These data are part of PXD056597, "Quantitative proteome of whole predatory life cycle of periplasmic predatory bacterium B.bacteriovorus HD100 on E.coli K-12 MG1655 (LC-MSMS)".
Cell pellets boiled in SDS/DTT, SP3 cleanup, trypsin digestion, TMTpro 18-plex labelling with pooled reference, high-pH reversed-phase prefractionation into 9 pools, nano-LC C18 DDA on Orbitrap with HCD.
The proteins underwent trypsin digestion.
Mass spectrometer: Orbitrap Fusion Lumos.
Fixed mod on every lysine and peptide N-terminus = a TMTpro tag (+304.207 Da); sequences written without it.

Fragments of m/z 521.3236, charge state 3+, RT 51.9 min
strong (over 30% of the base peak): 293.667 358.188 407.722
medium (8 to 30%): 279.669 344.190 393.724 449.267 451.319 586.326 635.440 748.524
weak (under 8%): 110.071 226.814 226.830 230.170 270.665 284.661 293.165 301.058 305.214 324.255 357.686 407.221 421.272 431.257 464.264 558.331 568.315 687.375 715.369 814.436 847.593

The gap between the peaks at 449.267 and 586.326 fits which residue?
gap=137.059; residue=histidine (H); residue mass=137.059

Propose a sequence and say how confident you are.
  GSHEVLLAK [99%]

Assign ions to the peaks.
y1 +K (451.319), y3 +LA (635.440), y4 +L (748.524), y5 +V (847.593), b2 +GS (449.267), b3 +H (586.326), b3²⁺ (293.667), b4 +E (715.369), b4²⁺ (358.188), b5 +V (814.436), b5²⁺ (407.722), b6²⁺ +L (464.264), b2-H2O (431.257), b3-H2O (568.315), b3-H2O²⁺ (284.661), a2 (421.272), a3 (558.331), a4 (687.375), Imm-H (110.071), tag ion (305.214)

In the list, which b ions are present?
b2, b3, b4, b5 and b6.